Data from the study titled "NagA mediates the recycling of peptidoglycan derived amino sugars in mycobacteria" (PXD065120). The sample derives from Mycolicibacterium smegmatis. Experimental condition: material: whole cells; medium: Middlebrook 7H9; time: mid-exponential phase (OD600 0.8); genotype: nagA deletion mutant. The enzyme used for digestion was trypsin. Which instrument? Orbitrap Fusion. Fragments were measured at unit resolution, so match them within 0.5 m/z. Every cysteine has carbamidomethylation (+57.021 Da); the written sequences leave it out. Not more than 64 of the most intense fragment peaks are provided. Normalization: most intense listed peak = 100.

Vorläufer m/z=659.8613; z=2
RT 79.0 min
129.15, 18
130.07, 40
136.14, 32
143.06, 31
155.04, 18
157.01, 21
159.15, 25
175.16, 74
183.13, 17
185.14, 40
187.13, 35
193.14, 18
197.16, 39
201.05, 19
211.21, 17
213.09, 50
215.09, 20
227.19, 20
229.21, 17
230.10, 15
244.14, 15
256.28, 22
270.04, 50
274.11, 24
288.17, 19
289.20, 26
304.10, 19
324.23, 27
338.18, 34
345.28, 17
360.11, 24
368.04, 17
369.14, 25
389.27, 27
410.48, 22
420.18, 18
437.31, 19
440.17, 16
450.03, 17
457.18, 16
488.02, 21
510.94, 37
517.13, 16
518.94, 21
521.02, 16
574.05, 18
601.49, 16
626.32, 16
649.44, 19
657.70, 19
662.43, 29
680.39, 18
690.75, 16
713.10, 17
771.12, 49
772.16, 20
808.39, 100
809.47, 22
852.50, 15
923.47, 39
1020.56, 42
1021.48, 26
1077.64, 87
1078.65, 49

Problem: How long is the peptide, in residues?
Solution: 12 residues.

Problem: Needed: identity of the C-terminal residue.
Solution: Residue: arginine (R).

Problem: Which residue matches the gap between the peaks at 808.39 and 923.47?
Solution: Peak-to-peak difference 115.08; matches aspartate (D), residue mass 115.03.

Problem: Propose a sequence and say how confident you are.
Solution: {"AAVGPDFPIIYR": "confident"}

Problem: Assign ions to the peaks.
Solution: 136.14: imm Y, 143.06: b2, 157.01: y1-H2O, 175.16: y1, 338.18: y2, 510.94: y8++, 808.39: y6, 809.47: y6 isotope, 923.47: y7, 1020.56: y8, 1021.48: y8 isotope, 1077.64: y9, 1078.65: y9 isotope

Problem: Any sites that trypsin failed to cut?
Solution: No.